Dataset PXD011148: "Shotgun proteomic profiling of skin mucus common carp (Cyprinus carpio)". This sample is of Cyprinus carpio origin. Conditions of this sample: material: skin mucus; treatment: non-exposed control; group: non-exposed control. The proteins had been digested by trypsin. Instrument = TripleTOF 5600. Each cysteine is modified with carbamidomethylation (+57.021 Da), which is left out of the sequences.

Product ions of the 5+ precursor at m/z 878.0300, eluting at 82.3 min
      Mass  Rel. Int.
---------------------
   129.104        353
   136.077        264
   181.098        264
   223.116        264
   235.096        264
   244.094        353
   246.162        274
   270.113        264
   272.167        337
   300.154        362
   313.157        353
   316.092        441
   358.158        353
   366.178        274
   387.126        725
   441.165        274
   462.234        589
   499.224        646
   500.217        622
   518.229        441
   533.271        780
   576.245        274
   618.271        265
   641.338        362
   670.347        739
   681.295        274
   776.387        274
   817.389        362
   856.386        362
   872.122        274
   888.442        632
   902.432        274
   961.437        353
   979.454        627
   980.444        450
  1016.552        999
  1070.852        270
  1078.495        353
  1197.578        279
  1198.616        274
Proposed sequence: EGM(+15.99)ALYLQGVVPTNADQFVINFKTGQSSNEDKAFHFNPR, uncertain, 60%
Measured neutral mass: 4385.114 Da
Annotation: 136.08 Imm-Y, 272.17 y2, 316.09 b3-H2O, 387.13 b4-H2O, 462.23 YLQG internal, 500.22 b5-H2O, 518.23 b5, 670.35 y5, 681.30 b6, 888.44 y7, 961.44 b9-H2O, 979.45 b9, 1016.55 y8